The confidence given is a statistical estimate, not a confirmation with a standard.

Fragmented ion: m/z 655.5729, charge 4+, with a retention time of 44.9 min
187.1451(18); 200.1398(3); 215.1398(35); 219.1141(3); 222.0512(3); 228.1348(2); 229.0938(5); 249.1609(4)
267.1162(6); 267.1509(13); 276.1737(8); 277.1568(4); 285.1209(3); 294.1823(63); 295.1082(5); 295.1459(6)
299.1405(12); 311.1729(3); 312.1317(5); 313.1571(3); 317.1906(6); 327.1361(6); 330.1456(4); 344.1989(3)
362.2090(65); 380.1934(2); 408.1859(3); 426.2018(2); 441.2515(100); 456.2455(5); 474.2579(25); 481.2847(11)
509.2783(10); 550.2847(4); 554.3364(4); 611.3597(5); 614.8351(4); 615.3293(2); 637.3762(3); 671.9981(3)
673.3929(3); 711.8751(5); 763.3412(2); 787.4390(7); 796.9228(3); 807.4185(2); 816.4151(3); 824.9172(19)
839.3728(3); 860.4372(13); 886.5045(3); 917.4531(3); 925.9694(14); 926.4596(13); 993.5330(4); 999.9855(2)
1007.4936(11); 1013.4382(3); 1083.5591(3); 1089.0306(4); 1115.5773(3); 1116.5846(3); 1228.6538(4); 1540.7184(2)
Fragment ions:
- y4, 474.2579
- y14 2+, 824.9172
- y16 2+, 925.9694
- y15 2+, 860.4372
- y17 2+, 1007.4936
- y7, 787.4390
- y4-H2O, 456.2455
- b3, 229.0938
- b4-H2O, 312.1317
- y12 2+, 711.8751
- y11, 1228.6538
- b4, 330.1456
- y18 2+, 1089.0306
- y14 3+, 550.2847
- y11 2+, 614.8351
- y10 isotope, 1116.5846
- y10, 1115.5773
- y6, 673.3929
- y14-NH3 2+, 816.4151
- y8, 886.5045
- y17 3+, 671.9981
- y16-NH3 2+, 917.4531
- b5-NH3, 426.2018
- internal PEH(+57.02)LND, 763.3412
Ranked matches:
  NGGTLYYMAPEH(+57.02)LNDVNAKPTEK | 0.90
Chemical formula: C114H175N31O38S; Monoisotopic mass: 2618.2435 Da; Mass error: +7.2 ppm; Backbone bonds with an ion: 14 of 22; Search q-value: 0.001; Source protein: Receptor-interacting serine/threonine-protein kinase 1 (RIPK1, Q13546); Location: 186-208; Taxon: Homo sapiens

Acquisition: Derived from Homo sapiens. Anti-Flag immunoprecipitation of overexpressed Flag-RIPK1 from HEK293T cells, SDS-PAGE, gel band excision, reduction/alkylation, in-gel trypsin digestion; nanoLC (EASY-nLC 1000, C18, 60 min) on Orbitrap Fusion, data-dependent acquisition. Recorded for this sample: strain: HEK293T; material: cells; genotype: overexpression of Flag-tagged human RIPK1; treatment: anti-Flag pull-down of Flag-RIPK1; extract: anti-Flag immunoprecipitate, in-gel tryptic digest. Proteolytic enzyme: trypsin. Fragment spectra were generated by HCD and measured on Orbitrap Fusion.